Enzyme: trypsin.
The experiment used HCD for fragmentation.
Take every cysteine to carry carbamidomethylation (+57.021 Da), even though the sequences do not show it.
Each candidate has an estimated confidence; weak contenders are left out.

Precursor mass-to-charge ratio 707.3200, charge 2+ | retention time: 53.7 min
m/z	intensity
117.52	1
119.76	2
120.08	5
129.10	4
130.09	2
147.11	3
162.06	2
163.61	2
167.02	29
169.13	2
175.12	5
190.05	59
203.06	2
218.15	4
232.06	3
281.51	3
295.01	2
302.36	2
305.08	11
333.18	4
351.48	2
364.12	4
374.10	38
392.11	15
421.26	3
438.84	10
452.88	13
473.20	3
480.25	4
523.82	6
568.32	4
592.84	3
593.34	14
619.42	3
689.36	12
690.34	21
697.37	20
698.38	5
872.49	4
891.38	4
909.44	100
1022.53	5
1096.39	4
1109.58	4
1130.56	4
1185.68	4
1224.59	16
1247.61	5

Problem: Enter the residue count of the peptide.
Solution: 11 residues long.

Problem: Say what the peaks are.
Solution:
175.12  y1 +R
421.26  y3 +FV
568.32  y4 +F
697.37  y5 +E
909.44  y7 +PD
1022.53  y8 +L
1224.59  y10 +DS
190.05  b1 +(ac)-M(ox)
305.08  b2 +D
392.11  b3 +S
374.10  b3-H2O
162.06  a1
364.12  a3
203.06  internal DS
120.08  immonium F

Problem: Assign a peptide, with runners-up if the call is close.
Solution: (ac)-M(ox)DSLPDEFFVR, 99%

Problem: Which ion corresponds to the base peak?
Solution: For m/z 909.44, the assignment is y7: the last 7 residues (PDEFFVR), charge 1+.

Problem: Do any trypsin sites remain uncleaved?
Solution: It has none.

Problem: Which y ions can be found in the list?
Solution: y1, y3, y4, y5, y7, y8 and y10.

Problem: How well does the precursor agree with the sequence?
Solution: Since the calculated m/z is 707.3214, the error works out to -2.0 ppm.